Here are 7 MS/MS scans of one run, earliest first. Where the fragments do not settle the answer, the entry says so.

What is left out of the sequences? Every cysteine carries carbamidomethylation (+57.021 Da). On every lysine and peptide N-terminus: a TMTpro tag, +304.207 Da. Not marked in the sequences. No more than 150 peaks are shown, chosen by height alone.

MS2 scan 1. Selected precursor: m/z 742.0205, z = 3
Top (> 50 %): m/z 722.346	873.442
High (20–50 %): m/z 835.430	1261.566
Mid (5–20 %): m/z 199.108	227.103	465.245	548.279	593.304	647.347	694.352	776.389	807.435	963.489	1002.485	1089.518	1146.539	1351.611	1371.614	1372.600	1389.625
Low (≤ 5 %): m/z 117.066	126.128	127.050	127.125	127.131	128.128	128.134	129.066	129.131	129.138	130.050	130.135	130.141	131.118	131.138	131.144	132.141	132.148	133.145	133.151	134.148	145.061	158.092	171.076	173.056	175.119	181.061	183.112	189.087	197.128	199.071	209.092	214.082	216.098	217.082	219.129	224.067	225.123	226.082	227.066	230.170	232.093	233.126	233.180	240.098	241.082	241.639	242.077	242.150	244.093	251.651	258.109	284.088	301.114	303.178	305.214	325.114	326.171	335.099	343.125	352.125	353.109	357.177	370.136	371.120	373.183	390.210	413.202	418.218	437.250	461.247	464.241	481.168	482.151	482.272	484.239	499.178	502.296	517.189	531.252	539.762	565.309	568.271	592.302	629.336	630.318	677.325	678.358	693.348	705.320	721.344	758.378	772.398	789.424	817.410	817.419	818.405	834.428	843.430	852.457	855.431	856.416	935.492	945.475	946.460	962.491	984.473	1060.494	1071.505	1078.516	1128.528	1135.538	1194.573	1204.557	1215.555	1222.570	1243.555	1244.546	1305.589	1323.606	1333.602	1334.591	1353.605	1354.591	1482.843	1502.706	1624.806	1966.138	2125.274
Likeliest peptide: CQEIQN(+0.98)GSEPEVSASQR
Estimated confidence: near certain
PTMs: deamidation on N6; Intensity explained: 87%
Ion assignments:
- 175.119: y1+
- 303.178: y2+
- 390.210: y3+
- 461.247: y4+
- 548.279: y5+
- 647.347: y6+
- 776.389: y7+
- 873.442: y8+
- 1002.485: y9+
- 1089.518: y10+
- 1146.539: y11+
- 1261.566: y12+
- 1389.625: y13+
- 1502.706: y14+
- 465.245: b1+
- 593.304: b2+
- 722.346: b3+
- 835.430: b4+
- 963.489: b5+
- 1078.516: b6+
- 1135.538: b7+
- 1222.570: b8+
- 1351.611: b9+
- 158.092: y1-NH3+
- 373.183: y3-NH3+
- 531.252: y5-NH3+
- 629.336: y6-H2O+
- 630.318: y6-NH3+
- 758.378: y7-H2O+
- 855.431: y8-H2O+
- 856.416: y8-NH3+
- 984.473: y9-H2O+
- 1071.505: y10-H2O+
- 1128.528: y11-H2O+
- 1243.555: y12-H2O+
- 1371.614: y13-H2O+
- 1372.600: y13-NH3+
- 705.320: b3-NH3+
- 817.419: b4-H2O+
- 818.405: b4-NH3+
- 945.475: b5-H2O+
- 946.460: b5-NH3+
- 1204.557: b8-H2O+
- 1333.602: b9-H2O+
- 437.250: a1+
- 565.309: a2+
- 694.352: a3+
- 807.435: a4+
- 935.492: a5+
- 1194.573: a8+
- 117.066: internal GS-CO
- 127.050: internal GS-H2O
- 145.061: internal GS
- 173.056: internal N(+0.98)G
- 189.087: internal SE-CO
- 199.071: internal SE-H2O
- 199.108: internal EP-CO
- 209.092: internal EP-H2O
- 216.098: internal SQ
- 217.082: internal SE
- 227.103: internal EP
- 240.098: internal QE-H2O
- 242.150: internal IQ
- 244.093: internal QN(+0.98)
- 258.109: internal QE
- 301.114: internal QN(+0.98)G
- 326.171: internal PEV
- 357.177: internal IQN(+0.98)
- 413.202: internal PEVS
- 484.239: internal PEVSA
- 305.214: cleaved tag
- 126.128: reporter ion
- 127.125: reporter ion
- 127.131: reporter ion
- 128.128: reporter ion
- 128.134: reporter ion
- 129.131: reporter ion
- 129.138: reporter ion
- 130.135: reporter ion
- 130.141: reporter ion
- 131.138: reporter ion
- 131.144: reporter ion
- 132.141: reporter ion
- 132.148: reporter ion
- 133.145: reporter ion
- 133.151: reporter ion
- 134.148: reporter ion

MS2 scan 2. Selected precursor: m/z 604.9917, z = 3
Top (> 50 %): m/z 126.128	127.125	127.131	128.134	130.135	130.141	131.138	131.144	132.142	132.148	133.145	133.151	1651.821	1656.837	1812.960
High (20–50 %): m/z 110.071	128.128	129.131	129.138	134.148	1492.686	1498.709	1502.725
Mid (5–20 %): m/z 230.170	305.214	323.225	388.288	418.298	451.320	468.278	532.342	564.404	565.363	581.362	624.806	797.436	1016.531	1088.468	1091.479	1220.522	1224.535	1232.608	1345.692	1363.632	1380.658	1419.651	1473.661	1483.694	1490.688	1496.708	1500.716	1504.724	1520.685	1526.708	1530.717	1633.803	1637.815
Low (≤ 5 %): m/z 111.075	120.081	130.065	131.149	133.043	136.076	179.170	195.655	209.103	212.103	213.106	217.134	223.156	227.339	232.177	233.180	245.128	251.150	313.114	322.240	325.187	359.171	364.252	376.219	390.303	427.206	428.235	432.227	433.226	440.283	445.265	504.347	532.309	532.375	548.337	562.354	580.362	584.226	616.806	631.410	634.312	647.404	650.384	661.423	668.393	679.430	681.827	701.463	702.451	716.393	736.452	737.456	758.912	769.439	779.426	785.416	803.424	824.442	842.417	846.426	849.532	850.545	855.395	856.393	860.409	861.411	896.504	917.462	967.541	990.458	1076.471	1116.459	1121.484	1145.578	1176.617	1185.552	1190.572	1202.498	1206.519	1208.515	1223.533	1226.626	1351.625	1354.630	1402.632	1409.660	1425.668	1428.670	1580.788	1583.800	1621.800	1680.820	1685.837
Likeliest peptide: YLSEVASGDNK plus a sodium ion in place of a proton (+21.982 Da), site not determined
Estimated confidence: toss-up
Ion assignments:
- 451.320: y1+
- 565.363: y2+
- 846.426: y5+
- 917.462: y6+
- 1016.531: y7+
- 1145.578: y8+
- 1232.608: y9+
- 616.806: y9++
- 1345.692: y10+
- 468.278: b1+
- 581.362: b2+
- 668.393: b3+
- 797.436: b4+
- 896.504: b5+
- 967.541: b6+
- 548.337: y2-NH3+
- 650.384: b3-H2O+
- 779.426: b4-H2O+
- 440.283: a1+
- 769.439: a4+
- 1812.960: precursor+
- 136.076: imm. Y
- 305.214: cleaved tag
- 126.128: reporter ion
- 127.125: reporter ion
- 127.131: reporter ion
- 128.128: reporter ion
- 128.134: reporter ion
- 129.131: reporter ion
- 129.138: reporter ion
- 130.135: reporter ion
- 130.141: reporter ion
- 131.138: reporter ion
- 131.144: reporter ion
- 131.149: reporter ion
- 132.142: reporter ion
- 132.148: reporter ion
- 133.145: reporter ion
- 133.151: reporter ion
- 134.148: reporter ion

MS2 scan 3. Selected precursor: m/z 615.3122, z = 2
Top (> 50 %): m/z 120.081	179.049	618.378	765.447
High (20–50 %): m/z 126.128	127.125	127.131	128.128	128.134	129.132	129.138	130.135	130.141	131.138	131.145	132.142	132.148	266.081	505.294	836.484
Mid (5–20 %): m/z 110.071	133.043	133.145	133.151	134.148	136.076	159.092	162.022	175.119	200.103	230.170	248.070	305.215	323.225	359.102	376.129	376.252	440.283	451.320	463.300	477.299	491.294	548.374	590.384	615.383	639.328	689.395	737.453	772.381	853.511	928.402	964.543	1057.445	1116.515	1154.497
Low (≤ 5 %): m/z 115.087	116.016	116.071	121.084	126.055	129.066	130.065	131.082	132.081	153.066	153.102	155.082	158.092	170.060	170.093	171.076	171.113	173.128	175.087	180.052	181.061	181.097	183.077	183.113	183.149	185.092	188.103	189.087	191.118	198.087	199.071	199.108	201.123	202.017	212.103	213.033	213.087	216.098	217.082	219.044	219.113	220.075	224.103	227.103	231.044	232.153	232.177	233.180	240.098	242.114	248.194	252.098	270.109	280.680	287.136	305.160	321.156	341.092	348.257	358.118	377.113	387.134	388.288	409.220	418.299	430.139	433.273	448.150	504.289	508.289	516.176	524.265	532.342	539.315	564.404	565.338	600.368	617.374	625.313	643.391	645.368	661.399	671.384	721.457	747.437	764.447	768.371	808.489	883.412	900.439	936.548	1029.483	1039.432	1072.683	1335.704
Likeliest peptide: AELFAQSC
Estimated confidence: near certain
PTMs: only the fixed ones; Intensity explained: 75%
Ion assignments:
- 179.049: y1+
- 266.081: y2+
- 376.252: b1+
- 505.294: b2+
- 618.378: b3+
- 765.447: b4+
- 836.484: b5+
- 964.543: b6+
- 248.070: y2-H2O+
- 376.129: y3-H2O+
- 377.113: y3-NH3+
- 448.150: y4-NH3+
- 600.368: b3-H2O+
- 747.437: b4-H2O+
- 348.257: a1+
- 477.299: a2+
- 590.384: a3+
- 737.453: a4+
- 808.489: a5+
- 936.548: a6+
- 188.103: internal QS-CO
- 191.118: internal FA-CO
- 198.087: internal QS-H2O
- 200.103: internal AQ
- 216.098: internal QS
- 219.113: internal FA
- 287.136: internal AQS
- 120.081: imm. F
- 133.043: imm. C(cam)
- 305.215: cleaved tag
- 126.128: reporter ion
- 127.125: reporter ion
- 127.131: reporter ion
- 128.128: reporter ion
- 128.134: reporter ion
- 129.132: reporter ion
- 129.138: reporter ion
- 130.135: reporter ion
- 130.141: reporter ion
- 131.138: reporter ion
- 131.145: reporter ion
- 132.142: reporter ion
- 132.148: reporter ion
- 133.145: reporter ion
- 133.151: reporter ion
- 134.148: reporter ion
- 121.084: imm. F 13C
- 180.052: y1+ 13C

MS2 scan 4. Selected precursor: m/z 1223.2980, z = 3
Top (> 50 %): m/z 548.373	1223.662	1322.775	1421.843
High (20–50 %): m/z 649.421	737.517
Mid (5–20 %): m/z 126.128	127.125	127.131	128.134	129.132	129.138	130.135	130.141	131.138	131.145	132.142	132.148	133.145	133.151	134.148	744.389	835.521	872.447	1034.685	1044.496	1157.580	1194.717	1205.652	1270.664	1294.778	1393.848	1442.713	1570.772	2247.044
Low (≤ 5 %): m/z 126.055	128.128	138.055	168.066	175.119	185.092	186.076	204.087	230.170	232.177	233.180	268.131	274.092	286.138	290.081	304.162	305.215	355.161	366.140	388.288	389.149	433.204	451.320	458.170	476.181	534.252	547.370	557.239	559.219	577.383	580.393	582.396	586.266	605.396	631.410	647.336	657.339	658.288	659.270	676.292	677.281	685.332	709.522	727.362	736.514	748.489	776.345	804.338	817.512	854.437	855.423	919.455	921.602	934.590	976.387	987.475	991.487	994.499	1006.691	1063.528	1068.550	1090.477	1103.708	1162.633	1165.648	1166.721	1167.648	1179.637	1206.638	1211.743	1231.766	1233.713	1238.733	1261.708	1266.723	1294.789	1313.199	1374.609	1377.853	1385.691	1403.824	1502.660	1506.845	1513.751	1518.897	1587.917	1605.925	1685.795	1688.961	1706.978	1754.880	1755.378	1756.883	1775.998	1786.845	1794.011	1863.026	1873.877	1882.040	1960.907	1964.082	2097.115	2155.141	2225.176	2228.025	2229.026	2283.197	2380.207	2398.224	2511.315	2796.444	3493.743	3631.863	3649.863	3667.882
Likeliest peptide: KPSLCQVPSTSSTDGAGDLLGDQPLTEER selected as M+1
Estimated confidence: near certain
PTMs: only the fixed ones; Intensity explained: 58%
Ion assignments:
- 175.119: y1+
- 304.162: y2+
- 433.204: y3+
- 534.252: y4+
- 647.336: y5+
- 744.389: y6+
- 872.447: y7+
- 987.475: y8+
- 1044.496: y9+
- 1157.580: y10+
- 1270.664: y11+
- 1385.691: y12+
- 1442.713: y13+
- 1513.751: y14+
- 1570.772: y15+
- 1685.795: y16+
- 1786.845: y17+
- 1873.877: y18+
- 1960.907: y19+
- 737.517: b1+
- 921.602: b3+
- 1034.685: b4+
- 1194.717: b5+
- 1322.775: b6+
- 1421.843: b7+
- 1518.897: b8+
- 1605.925: b9+
- 1706.978: b10+
- 1794.011: b11+
- 2097.115: b14+
- 2225.176: b16+
- 727.362: y6-NH3+
- 854.437: y7-H2O+
- 855.423: y7-NH3+
- 2228.025: y22-H2O+
- 1403.824: b7-H2O+
- 1587.917: b9-H2O+
- 1688.961: b10-H2O+
- 1775.998: b11-H2O+
- 1863.026: b12-H2O+
- 1964.082: b13-H2O+
- 2380.207: b18-NH3+
- 709.522: a1+
- 1006.691: a4+
- 1166.721: a5+
- 1294.778: a6+
- 1393.848: a7+
- 185.092: internal PS
- 268.131: internal PST-H2O
- 286.138: internal PST
- 586.266: internal PSLCQ
- 685.332: internal PSLCQV
- 305.215: cleaved tag
- 126.128: reporter ion
- 127.125: reporter ion
- 127.131: reporter ion
- 128.128: reporter ion
- 128.134: reporter ion
- 129.132: reporter ion
- 129.138: reporter ion
- 130.135: reporter ion
- 130.141: reporter ion
- 131.138: reporter ion
- 131.145: reporter ion
- 132.142: reporter ion
- 132.148: reporter ion
- 133.145: reporter ion
- 133.151: reporter ion
- 134.148: reporter ion
- 2229.026: y22-H2O+ 13C

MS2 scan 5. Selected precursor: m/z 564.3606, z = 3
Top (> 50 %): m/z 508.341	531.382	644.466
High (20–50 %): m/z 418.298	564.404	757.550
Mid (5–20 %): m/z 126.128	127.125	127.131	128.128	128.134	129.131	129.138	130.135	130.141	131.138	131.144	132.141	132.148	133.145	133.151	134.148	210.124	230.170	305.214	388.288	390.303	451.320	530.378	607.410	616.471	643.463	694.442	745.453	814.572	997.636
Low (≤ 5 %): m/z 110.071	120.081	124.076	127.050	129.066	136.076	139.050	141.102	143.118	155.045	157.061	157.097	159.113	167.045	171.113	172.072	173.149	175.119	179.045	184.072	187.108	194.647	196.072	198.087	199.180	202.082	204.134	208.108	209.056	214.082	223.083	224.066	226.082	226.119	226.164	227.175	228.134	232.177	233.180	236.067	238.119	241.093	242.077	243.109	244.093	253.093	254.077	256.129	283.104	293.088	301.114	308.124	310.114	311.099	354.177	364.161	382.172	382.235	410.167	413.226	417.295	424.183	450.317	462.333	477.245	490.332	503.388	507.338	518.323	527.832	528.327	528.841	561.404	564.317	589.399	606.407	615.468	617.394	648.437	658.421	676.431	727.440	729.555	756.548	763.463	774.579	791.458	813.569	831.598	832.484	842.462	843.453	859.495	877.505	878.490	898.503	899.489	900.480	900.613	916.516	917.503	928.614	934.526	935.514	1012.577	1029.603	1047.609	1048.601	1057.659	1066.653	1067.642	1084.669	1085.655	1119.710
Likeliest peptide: ILIIGNS(-18.01)SVGK
Estimated confidence: long shot
Competing matches: LLIIGNS(-18.01)SVGK (long shot); LLLIGNS(-18.01)SVGK (long shot); ILIIGNSS(-18.01)VGK (long shot)
Ion assignments, assuming the first:
- 451.320: y1+
- 226.164: y1++
- 508.341: y2+
- 607.410: y3+
- 694.442: y4+
- 763.463: y5+
- 382.235: y5++
- 877.505: y6+
- 934.526: y7+
- 1047.609: y8+
- 418.298: b1+
- 531.382: b2+
- 644.466: b3+
- 757.550: b4+
- 814.572: b5+
- 928.614: b6+
- 997.636: b7+
- 1084.669: b8+
- 490.332: y2-H2O+
- 589.399: y3-H2O+
- 676.431: y4-H2O+
- 745.453: y5-H2O+
- 859.495: y6-H2O+
- 916.516: y7-H2O+
- 917.503: y7-NH3+
- 1029.603: y8-H2O+
- 1066.653: b8-H2O+
- 1067.642: b8-NH3+
- 390.303: a1+
- 503.388: a2+
- 616.471: a3+
- 729.555: a4+
- 129.066: internal S(-18.01)S-CO
- 139.050: internal S(-18.01)S-H2O
- 143.118: internal IG-CO
- 157.061: internal S(-18.01)S
- 157.097: internal VG
- 159.113: internal SV-CO
- 171.113: internal IG
- 172.072: internal GN
- 184.072: internal NS(-18.01)
- 187.108: internal SV
- 199.180: internal LI-CO
- 223.083: internal GNS(-18.01)-H2O
- 227.175: internal LI
- 238.119: internal S(-18.01)SV-H2O
- 241.093: internal GNS(-18.01)
- 256.129: internal S(-18.01)SV
- 354.177: internal IGNS(-18.01)
- 305.214: cleaved tag
- 126.128: reporter ion
- 127.125: reporter ion
- 127.131: reporter ion
- 128.128: reporter ion
- 128.134: reporter ion
- 129.131: reporter ion
- 129.138: reporter ion
- 130.135: reporter ion
- 130.141: reporter ion
- 131.138: reporter ion
- 131.144: reporter ion
- 132.141: reporter ion
- 132.148: reporter ion
- 133.145: reporter ion
- 133.151: reporter ion
- 134.148: reporter ion

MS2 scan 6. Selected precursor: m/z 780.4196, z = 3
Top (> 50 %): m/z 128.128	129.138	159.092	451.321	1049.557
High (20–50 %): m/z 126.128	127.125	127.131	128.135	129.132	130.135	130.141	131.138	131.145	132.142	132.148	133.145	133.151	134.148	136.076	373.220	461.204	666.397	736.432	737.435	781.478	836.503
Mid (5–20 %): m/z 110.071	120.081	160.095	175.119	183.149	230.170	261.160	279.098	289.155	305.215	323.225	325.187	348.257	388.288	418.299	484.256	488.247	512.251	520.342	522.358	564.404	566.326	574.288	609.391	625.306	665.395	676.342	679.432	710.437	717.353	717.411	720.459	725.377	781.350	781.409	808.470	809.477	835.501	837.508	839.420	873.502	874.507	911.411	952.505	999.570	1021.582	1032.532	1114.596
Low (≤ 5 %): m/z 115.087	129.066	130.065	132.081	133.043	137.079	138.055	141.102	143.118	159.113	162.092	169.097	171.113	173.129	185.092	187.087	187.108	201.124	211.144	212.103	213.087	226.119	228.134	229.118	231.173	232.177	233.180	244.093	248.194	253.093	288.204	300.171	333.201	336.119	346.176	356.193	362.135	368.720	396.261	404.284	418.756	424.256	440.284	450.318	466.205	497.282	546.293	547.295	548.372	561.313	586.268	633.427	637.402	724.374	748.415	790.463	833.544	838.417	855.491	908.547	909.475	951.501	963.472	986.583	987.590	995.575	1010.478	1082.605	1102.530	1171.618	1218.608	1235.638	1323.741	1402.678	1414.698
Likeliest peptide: NFVAVYDGSSSVEDLK selected as M+1
Estimated confidence: near certain
PTMs: only the fixed ones; Intensity explained: 56%
Ion assignments:
- 451.321: y1+
- 564.404: y2+
- 679.432: y3+
- 808.470: y4+
- 566.326: b2+
- 665.395: b3+
- 736.432: b4+
- 835.501: b5+
- 790.463: y4-H2O+
- 951.501: y15-H2O++
- 637.402: a3+
- 336.119: internal YDG
- 120.081: imm. F
- 136.076: imm. Y
- 305.215: cleaved tag
- 126.128: reporter ion
- 127.125: reporter ion
- 127.131: reporter ion
- 128.128: reporter ion
- 128.135: reporter ion
- 129.132: reporter ion
- 129.138: reporter ion
- 130.135: reporter ion
- 130.141: reporter ion
- 131.138: reporter ion
- 131.145: reporter ion
- 132.142: reporter ion
- 132.148: reporter ion
- 133.145: reporter ion
- 133.151: reporter ion
- 134.148: reporter ion
- 137.079: imm. Y 13C
- 666.397: b3+ 13C
- 737.435: b4+ 13C
- 809.477: y4+ 13C
- 836.503: b5+ 13C
- 837.508: b5+ 13C2

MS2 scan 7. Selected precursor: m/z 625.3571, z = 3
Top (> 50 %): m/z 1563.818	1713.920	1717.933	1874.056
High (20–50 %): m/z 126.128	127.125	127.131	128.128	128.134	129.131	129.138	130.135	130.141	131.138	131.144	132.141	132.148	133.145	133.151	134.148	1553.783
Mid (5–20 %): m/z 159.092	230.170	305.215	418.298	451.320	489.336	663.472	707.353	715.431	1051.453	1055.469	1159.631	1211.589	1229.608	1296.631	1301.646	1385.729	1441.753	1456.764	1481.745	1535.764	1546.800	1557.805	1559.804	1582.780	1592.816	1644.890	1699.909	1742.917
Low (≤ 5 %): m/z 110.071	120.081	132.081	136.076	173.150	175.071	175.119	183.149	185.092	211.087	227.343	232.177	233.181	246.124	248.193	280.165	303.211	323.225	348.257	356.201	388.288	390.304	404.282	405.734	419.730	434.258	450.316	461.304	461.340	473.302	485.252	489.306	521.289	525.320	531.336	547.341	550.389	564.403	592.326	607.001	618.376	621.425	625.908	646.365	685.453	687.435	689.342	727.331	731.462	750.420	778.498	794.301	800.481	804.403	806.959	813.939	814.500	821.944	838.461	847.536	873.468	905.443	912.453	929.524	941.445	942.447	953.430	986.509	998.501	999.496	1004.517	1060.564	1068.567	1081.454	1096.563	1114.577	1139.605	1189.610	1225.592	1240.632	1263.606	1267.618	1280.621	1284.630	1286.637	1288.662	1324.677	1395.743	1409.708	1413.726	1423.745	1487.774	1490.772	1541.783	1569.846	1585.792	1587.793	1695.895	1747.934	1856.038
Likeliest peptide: LAPEVMEDLVK with a sodium ion in place of a proton (+21.982 Da); the site is not settled
Estimated confidence: very likely
Ion assignments:
- 451.320: y1+
- 550.389: y2+
- 663.472: y3+
- 778.498: y4+
- 929.524: y5+
- 1060.564: y6+
- 1159.631: y7+
- 1385.729: y9+
- 1456.764: y10+
- 418.298: b1+
- 489.336: b2+
- 715.431: b4+
- 814.500: b5+
- 1096.563: b7+
- 1211.589: b8+
- 1324.677: b9+
- 1423.745: b10+
- 390.304: a1+
- 461.340: a2+
- 687.435: a4+
- 1068.567: a7+
- 1395.743: a10+
- 1874.056: precursor+
- 305.215: cleaved tag
- 126.128: reporter ion
- 127.125: reporter ion
- 127.131: reporter ion
- 128.128: reporter ion
- 128.134: reporter ion
- 129.131: reporter ion
- 129.138: reporter ion
- 130.135: reporter ion
- 130.141: reporter ion
- 131.138: reporter ion
- 131.144: reporter ion
- 132.141: reporter ion
- 132.148: reporter ion
- 133.145: reporter ion
- 133.151: reporter ion
- 134.148: reporter ion

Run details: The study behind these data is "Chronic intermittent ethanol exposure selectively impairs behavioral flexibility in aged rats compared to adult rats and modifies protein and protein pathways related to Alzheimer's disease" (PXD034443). The sample originates from Rattus norvegicus. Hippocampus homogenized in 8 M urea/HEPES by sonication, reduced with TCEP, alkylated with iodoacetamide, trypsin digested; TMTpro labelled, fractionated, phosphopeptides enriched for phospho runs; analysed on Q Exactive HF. Sample details: material: hippocampus; time: young adult (8 weeks old at start); tmt mix: ethanol gavage and water gavage rats; fraction: 1. Digested with trypsin. Measurements were performed with Q Exactive HF as the instrument.